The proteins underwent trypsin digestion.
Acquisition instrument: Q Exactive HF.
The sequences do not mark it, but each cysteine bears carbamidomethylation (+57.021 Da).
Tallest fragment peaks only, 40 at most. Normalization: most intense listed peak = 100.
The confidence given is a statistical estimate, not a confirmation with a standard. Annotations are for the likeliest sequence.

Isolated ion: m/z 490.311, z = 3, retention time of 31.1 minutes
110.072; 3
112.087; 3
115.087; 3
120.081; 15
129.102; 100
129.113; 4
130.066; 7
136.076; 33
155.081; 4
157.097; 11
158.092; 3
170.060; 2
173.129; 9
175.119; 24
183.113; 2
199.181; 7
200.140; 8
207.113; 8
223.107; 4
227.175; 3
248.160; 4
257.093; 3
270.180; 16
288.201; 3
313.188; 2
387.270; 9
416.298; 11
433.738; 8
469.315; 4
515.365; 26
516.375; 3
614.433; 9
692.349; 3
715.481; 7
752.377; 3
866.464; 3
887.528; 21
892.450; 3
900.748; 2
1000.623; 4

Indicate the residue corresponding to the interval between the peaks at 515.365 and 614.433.
Between the peaks lies a gap of 99.068, matching valine (V), for which the residue mass is 99.068.

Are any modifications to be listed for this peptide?
Modifications to report: none.

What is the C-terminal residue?
That is lysine (K).

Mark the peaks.
y1-H2O 129.10 | y4 515.37 | y8 887.53 | int(GVL) 270.18 | y3 416.30 | y5 614.43 | b2 200.14 | y6 715.48 | b5 469.32 | y9 1000.62 | immonium R 129.11 | immonium R-NH3 112.09 | b2-NH3 183.11

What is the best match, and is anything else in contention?
AKGVLIGDTVVLRK [very high]